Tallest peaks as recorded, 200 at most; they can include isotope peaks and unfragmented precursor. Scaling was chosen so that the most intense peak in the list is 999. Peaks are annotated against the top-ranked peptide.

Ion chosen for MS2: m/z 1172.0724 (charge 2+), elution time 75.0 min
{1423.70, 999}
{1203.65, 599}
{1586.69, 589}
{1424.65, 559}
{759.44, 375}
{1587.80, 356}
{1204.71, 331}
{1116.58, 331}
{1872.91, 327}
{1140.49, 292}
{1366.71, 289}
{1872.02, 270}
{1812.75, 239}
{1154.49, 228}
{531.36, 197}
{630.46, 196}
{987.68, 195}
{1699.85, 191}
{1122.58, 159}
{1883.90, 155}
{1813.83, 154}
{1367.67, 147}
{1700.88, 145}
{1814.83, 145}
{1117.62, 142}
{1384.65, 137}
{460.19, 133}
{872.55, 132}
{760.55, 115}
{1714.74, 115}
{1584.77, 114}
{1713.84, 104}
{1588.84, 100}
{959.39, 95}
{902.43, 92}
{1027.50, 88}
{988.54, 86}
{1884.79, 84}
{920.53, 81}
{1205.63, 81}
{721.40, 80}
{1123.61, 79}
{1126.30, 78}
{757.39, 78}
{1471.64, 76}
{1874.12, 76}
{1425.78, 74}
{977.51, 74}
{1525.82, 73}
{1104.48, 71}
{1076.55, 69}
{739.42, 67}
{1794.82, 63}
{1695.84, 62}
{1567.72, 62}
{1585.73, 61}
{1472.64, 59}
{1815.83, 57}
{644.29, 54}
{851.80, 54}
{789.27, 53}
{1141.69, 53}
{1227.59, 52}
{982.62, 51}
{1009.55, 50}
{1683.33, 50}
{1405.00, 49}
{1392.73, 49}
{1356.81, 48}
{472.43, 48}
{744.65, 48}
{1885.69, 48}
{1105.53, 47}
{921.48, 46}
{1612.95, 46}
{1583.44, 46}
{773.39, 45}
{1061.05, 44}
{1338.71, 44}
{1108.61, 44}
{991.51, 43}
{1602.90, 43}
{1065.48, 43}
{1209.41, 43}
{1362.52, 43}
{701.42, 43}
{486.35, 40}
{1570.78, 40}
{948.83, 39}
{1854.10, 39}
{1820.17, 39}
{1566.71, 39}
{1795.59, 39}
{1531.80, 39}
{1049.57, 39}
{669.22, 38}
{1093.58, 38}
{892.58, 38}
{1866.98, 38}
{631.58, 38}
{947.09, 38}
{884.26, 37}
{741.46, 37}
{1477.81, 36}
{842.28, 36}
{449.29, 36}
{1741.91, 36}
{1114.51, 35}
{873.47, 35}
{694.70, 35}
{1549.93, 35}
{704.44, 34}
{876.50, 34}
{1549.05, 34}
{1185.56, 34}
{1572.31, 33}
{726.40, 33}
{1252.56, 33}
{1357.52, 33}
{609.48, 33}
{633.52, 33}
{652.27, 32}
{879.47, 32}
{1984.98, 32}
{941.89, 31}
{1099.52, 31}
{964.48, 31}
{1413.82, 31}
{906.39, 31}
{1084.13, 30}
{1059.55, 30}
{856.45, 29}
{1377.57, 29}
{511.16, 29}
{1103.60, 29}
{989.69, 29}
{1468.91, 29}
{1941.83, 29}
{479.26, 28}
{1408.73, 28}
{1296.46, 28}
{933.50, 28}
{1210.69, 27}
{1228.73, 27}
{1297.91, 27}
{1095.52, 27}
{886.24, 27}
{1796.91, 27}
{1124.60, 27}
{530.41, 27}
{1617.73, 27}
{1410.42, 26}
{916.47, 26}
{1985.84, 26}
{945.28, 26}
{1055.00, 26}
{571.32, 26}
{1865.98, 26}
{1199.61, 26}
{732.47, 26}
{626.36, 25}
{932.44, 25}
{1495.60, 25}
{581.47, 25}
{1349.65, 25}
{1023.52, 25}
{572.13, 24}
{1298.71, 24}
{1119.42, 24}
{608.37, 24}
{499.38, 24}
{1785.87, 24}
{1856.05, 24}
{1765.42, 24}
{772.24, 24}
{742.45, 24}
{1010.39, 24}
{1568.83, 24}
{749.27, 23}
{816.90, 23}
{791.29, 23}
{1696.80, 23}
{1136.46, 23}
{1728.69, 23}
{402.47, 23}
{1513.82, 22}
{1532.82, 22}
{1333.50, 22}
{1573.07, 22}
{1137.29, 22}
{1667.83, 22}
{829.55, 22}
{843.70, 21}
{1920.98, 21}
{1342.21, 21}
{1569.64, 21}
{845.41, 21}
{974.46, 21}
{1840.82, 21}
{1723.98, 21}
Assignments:
ion	m/z
y4	460.19
y5 +A	531.36
y6 +V	630.46
y7 +E	759.44
y8 +I	872.55
y9 +D	987.68
y10 +E	1116.58
y11 +S	1203.65
y12 +Y	1366.71
y13 +G	1423.70
y14 +Y	1586.69
y15 +L	1699.85
y16 +D	1814.83
y17 +G	1872.02
y18 +I	1984.98
b7	644.29
b8 +L	757.39
b9 +Y	920.53
b10 +G	977.51
b11 +Y	1140.49
b12 +S	1227.59
b14 +ED	1471.64
b15 +I	1584.77
b16 +E	1713.84
b17 +V	1812.75
b18 +A	1883.90
y7-H2O	741.46
y10-NH3	1099.52
y11-H2O	1185.56
y12-NH3	1349.65
y16-H2O	1796.91
b7-H2O	626.36
b8-H2O	739.42
b9-H2O	902.43
b10-H2O	959.39
b11-H2O	1122.58
b13-H2O	1338.71
b16-H2O	1695.84
b18-H2O	1865.98
a9	892.58
y6 isotope	631.58
y7 isotope	760.55
y8 isotope	873.47
b9 isotope	921.48
y9 isotope	988.54
y10 isotope	1117.62
b11-H2O isotope	1123.61
y11 isotope	1204.71
b12 isotope	1228.73
y12 isotope	1367.67
y13 isotope	1424.65
b14 isotope	1472.64
b15 isotope	1585.73
y14 isotope	1587.80
b16-H2O isotope	1696.80
y15 isotope	1700.88
b16 isotope	1714.74
b17 isotope	1813.83
y16 isotope	1815.83
y17 isotope	1872.91
b18 isotope	1884.79
y18 isotope	1985.84
Putative IDs:
- ASSLIGDLYGYSEDIEVAGLDR (secure)
Theoretical neutral mass: 2342.1278 Da; Mass error: +1.0 ppm; Share of listed intensity explained: 65%; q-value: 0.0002; Residues the ladder does not order: A1-L4, G19-R22

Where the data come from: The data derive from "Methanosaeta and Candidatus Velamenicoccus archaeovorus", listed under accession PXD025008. Sample details: run type: fraction series; organism: Methanosaeta and Candidatus Velamenicoccus archaeovorus (enrichment culture); material: cells; medium: methanogenic medium with limonene as carbon source; extract: 10 000 S pellet (10kS cells); fraction: gel slice 01. Protein cleavage by trypsin. Spectra from LTQ Orbitrap Velos, fragmentation method CID. MS2 resolution: low (0.5 m/z tolerance).